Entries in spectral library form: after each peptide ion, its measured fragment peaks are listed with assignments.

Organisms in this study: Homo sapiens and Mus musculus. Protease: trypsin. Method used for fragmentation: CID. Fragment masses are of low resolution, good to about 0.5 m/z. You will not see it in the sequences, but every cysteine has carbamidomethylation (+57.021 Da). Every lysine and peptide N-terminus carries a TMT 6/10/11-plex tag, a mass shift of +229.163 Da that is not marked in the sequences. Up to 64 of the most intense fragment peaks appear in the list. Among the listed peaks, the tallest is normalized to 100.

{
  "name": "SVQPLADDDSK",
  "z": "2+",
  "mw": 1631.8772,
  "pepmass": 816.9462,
  "data": [[317.24,11,"b(1)"],[388.32,9,"a(2)"],[416.06,27,"b(2)"],[417.19,10,"b(2) iso1"],[433.12,7],[462.11,5],[463.13,84,"y(2)"],[464.14,18,"y(2) iso1"],[516.36,14,"a(3)"],[544.20,88,"b(3)"],[545.06,26,"b(3) iso1"],[578.18,53,"y(3)"],[579.49,9],[670.19,12],[693.31,45,"y(4)"],[710.40,6],[737.81,6],[739.28,8],[750.39,5],[754.62,18],[772.43,5],[780.90,5],[785.05,23],[785.94,8],[793.80,7],[794.85,6],[796.55,11],[799.07,31],[800.96,6],[804.97,7],[808.03,50,"precursor-H2O^2"],[809.11,11],[825.24,6,"b(6)"],[852.18,5],[879.63,13],[906.07,7],[940.36,50,"b(7)"],[941.39,10,"b(7) iso1"],[963.61,5],[992.09,9],[1055.40,32,"b(8)"],[1056.46,21,"b(8) iso1"],[1071.55,7,"y(8)-H2O"],[1089.44,100,"y(8)"],[1090.40,44,"y(8) iso1"],[1091.18,10],[1170.34,76,"b(9)"],[1171.32,26,"b(9) iso1"],[1199.40,7,"y(9)-H2O"],[1200.30,20,"y(9)-NH3"],[1201.33,8,"y(9)-NH3 iso1"],[1257.43,5,"b(10)"],[1275.37,5],[1276.30,5],[1316.46,9,"y(10)"],[1317.46,6,"y(10) iso1"],[1403.49,12],[1460.27,6],[1474.70,23],[1475.37,8],[1476.21,14],[1477.32,9],[1478.25,25],[1479.36,5]]
}
Confidence: 99%

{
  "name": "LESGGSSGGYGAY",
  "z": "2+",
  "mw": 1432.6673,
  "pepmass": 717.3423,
  "data": [[230.15,3],[310.04,4,"y(3)"],[376.37,7],[472.08,5,"b(2)"],[472.94,3],[488.21,1],[489.16,26],[493.41,1],[530.76,1],[559.26,3,"b(3)"],[560.11,2],[561.13,1],[562.10,3],[562.79,3],[580.13,2],[582.42,2],[587.13,2],[591.00,9],[591.60,6],[602.08,1],[603.31,1],[608.78,2],[616.08,2,"b(4)"],[617.56,13],[618.17,12],[626.78,100],[628.40,4],[637.27,2],[661.88,1],[673.23,5,"b(5)"],[674.15,3],[675.22,1],[676.32,2],[681.57,2],[684.32,9],[685.27,32],[687.42,1],[694.27,2],[695.19,1],[698.42,2],[699.36,10],[700.72,2],[706.91,1],[708.40,18,"precursor-H2O^2"],[709.34,1],[710.72,1],[751.39,2],[760.14,3,"b(6)"],[761.01,2],[782.59,2],[823.81,1],[832.20,1],[847.38,4,"b(7)"],[848.64,1],[858.28,1],[904.35,2],[961.39,4,"b(9)"],[962.29,3],[1124.43,14,"b(10)"],[1125.26,5,"b(10) iso1"],[1181.20,4],[1182.52,2],[1252.39,3,"b(12)"],[1279.32,1]]
}
Confidence: 99%

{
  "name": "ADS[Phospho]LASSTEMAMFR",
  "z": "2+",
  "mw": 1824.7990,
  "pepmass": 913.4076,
  "data": [[416.06,4,"b(2)"],[442.79,3],[482.09,3],[485.15,6,"b(3)-H3PO4"],[597.68,3],[655.25,3,"y(5)"],[690.35,3],[698.25,4],[767.24,6],[846.27,9],[855.47,19],[859.84,3],[864.25,100,"precursor-H3PO4^2"],[864.92,80],[869.09,4],[873.61,20],[880.30,4],[880.94,4],[881.89,5],[884.33,9],[885.38,10,"y(7)"],[886.32,9],[887.10,6],[890.70,3],[893.35,3],[895.16,14],[895.96,7],[896.60,5],[897.71,5],[899.26,3],[900.45,3],[901.25,4],[902.11,7],[904.64,14,"precursor-H2O^2"],[972.35,4,"y(8)"],[979.84,4],[1010.17,3],[1040.38,8],[1041.35,5],[1050.64,4],[1056.80,4],[1058.61,3],[1059.50,5,"y(9)"],[1060.33,3,"y(9) iso1"],[1073.45,3,"b(9)-H3PO4"],[1074.44,3,"b(9)-H3PO4 iso1"],[1075.41,3],[1086.84,3],[1094.99,3],[1096.59,3],[1100.39,5],[1114.00,2],[1117.24,22],[1130.48,3,"y(10)"],[1133.92,2],[1243.38,7],[1259.87,3],[1269.22,4],[1312.20,2],[1373.01,4],[1374.56,4],[1375.53,9],[1410.02,3],[1410.91,4]]
}
Confidence: 98%

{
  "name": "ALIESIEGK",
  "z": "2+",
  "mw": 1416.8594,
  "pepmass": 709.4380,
  "data": [[230.18,20],[301.14,24,"b(1)"],[376.20,26,"y(1)"],[389.26,17],[414.07,43,"b(2)"],[433.15,56,"y(2)"],[527.17,32,"b(3)"],[562.30,35,"y(3)"],[589.18,12],[603.69,13],[616.02,15],[653.11,22],[656.17,54,"b(4)"],[657.30,23,"b(4) iso1"],[675.30,31,"y(4)"],[677.42,14],[682.85,30],[684.55,14],[685.19,19],[685.89,17],[688.34,100],[689.35,23],[690.23,15],[691.15,18],[691.89,14],[693.60,46],[695.24,32],[696.76,14],[697.70,27],[698.56,12],[700.09,28],[700.89,28],[701.94,17],[703.45,13],[718.04,13],[723.02,12],[733.76,17],[743.38,24,"b(5)"],[762.18,48,"y(5)"],[763.48,20],[770.35,12],[793.44,15],[838.44,20,"b(6)-H2O"],[839.70,18],[844.94,15],[848.02,12],[856.25,16,"b(6)"],[863.44,15],[874.91,19],[875.97,15],[891.29,35,"y(6)"],[892.48,19,"y(6) iso1"],[932.34,18],[976.49,17],[977.24,14],[985.42,33,"b(7)"],[986.32,17,"b(7) iso1"],[1004.46,28,"y(7)"],[1029.39,17],[1117.52,29,"y(8)"],[1260.42,31],[1261.47,19],[1262.28,13],[1263.27,27]]
}
Confidence: 99%